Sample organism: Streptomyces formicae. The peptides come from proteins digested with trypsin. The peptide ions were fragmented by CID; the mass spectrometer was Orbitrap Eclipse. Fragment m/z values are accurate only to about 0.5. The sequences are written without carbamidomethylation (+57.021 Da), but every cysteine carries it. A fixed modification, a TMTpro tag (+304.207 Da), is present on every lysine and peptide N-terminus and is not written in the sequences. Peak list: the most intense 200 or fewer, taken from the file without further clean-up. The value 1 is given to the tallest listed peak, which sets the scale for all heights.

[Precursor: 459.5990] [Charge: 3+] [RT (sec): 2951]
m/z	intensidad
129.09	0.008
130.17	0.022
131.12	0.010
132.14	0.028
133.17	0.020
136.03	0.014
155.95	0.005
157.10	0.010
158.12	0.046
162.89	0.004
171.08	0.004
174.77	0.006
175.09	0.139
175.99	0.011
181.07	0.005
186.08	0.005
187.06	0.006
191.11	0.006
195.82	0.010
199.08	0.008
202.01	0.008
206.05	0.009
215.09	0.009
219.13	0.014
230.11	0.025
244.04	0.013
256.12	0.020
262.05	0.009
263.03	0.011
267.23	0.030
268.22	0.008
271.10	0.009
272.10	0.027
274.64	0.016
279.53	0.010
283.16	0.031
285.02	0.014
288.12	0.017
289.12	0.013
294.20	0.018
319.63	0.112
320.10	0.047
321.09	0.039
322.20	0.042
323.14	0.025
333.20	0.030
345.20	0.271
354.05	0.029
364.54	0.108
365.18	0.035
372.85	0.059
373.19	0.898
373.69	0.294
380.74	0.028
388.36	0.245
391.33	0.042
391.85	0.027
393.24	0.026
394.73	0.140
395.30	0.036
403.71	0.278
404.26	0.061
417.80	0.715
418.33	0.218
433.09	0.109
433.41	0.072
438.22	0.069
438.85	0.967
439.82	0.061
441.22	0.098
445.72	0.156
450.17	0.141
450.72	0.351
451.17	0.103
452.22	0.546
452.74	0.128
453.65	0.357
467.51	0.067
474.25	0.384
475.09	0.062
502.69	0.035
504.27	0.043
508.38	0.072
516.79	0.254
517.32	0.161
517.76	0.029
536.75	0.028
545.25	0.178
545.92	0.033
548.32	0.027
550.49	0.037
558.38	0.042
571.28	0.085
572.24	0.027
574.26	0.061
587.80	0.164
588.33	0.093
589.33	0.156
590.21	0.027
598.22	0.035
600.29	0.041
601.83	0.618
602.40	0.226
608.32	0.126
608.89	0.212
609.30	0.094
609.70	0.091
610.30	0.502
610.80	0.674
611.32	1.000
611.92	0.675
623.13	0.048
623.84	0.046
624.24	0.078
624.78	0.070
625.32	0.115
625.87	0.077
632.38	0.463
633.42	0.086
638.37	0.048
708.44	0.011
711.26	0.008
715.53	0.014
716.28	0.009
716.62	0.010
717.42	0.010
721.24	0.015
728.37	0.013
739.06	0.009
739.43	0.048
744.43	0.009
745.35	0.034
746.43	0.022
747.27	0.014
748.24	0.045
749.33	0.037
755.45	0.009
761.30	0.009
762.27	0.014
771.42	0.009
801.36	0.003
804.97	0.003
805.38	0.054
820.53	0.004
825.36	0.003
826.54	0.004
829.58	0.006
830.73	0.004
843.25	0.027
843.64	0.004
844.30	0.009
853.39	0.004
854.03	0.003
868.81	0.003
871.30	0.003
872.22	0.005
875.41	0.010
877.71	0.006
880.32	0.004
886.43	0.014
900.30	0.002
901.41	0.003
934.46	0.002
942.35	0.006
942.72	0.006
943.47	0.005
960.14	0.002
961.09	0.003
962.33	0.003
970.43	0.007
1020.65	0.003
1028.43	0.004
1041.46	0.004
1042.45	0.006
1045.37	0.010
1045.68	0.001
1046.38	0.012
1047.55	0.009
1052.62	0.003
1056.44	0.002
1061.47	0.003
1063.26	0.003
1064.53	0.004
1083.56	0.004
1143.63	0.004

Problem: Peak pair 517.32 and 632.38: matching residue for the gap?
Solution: Observed difference: 115.06. Matching residue: aspartate (D). Residue mass: 115.03.

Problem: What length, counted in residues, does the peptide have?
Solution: Peptide length = 9 residues.

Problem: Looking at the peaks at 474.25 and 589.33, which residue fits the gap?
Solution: Taking the difference yields 115.08, in agreement with aspartate (D), residue mass 115.03.

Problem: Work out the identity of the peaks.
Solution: y1 +R = 175.09, y3 +GL = 345.20, y4 +E = 474.25, y5 +D = 589.33, y6 +R = 745.35, y6^2 = 373.19, b1 +L = 418.33, b2 +V = 517.32, b3 +D = 632.38, b4^2 +R = 394.73, b5^2 +D = 452.22, b6^2 +E = 516.79, b7^2 +G = 545.25, b8^2 +L = 601.83, y1-NH3 = 158.12, y5-H2O = 571.28, p-H2O^3 = 453.65, y4 isotope = 475.09, y5 isotope = 590.21, b3 isotope = 633.42

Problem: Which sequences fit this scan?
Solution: LVDRDEGLR [near certain]

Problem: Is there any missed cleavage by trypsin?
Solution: The missed-cleavage count is 1, with no cut after R4.

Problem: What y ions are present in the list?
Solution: y1, y3, y4, y5 and y6.

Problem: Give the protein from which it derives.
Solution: Acetyl-CoA acetyltransferase (KY5_2400c, A0A291Q790), residues 211 to 219; it is shared, with other genes numbering 1.